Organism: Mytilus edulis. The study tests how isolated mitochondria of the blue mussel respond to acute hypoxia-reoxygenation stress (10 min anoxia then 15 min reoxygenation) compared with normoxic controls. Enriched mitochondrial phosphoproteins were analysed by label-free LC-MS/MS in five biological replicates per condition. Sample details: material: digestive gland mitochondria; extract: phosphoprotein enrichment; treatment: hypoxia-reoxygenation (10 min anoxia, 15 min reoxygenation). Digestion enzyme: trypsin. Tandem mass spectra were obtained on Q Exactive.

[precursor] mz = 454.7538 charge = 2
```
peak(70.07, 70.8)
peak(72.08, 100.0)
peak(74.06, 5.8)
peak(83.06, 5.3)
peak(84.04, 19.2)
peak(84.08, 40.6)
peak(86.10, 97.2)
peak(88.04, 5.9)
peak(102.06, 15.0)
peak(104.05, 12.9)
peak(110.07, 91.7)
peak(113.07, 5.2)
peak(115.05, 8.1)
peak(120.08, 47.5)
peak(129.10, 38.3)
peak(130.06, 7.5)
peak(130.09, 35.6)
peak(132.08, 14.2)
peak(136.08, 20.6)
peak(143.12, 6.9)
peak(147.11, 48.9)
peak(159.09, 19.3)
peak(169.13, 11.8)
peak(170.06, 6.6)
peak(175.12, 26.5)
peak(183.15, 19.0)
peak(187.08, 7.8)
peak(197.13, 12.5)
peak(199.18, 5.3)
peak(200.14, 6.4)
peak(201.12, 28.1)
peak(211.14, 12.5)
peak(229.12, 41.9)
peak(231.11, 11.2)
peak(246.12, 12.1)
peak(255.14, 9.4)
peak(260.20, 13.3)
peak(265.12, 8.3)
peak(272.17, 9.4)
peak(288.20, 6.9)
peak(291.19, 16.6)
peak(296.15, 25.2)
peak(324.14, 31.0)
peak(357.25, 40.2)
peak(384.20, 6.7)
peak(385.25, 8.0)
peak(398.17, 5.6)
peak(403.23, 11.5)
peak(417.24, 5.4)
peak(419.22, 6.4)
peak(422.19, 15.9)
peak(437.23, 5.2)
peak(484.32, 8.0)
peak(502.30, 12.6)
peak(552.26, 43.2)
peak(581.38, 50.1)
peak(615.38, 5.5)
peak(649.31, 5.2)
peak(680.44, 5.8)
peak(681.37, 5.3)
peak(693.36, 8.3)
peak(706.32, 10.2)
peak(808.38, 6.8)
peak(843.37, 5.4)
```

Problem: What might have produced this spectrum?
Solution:
  HWLDPLK [very strong]

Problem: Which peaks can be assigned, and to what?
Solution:
147.11  y1
260.20  y2
357.25  y3
324.14  b2
437.23  b3
552.26  b4
649.31  b5
129.10  y1-H2O
130.09  y1-NH3
419.22  b3-H2O
296.15  a2
183.15  int(PL-CO)
201.12  int(LD-CO)
211.14  int(PL)
229.12  int(LD)
70.07  Imm-P
84.08  Imm-K-NH3
86.10  Imm-L/I
88.04  Imm-D
110.07  Imm-H
159.09  Imm-W

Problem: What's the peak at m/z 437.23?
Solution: Assignment for m/z 437.23: b3, i.e. the first 3 residues (HWL), charge 1+.

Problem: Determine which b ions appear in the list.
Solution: b2, b3, b4 and b5.

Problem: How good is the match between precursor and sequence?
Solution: The calculated m/z equals 454.7531; accordingly, the error equals +1.6 ppm.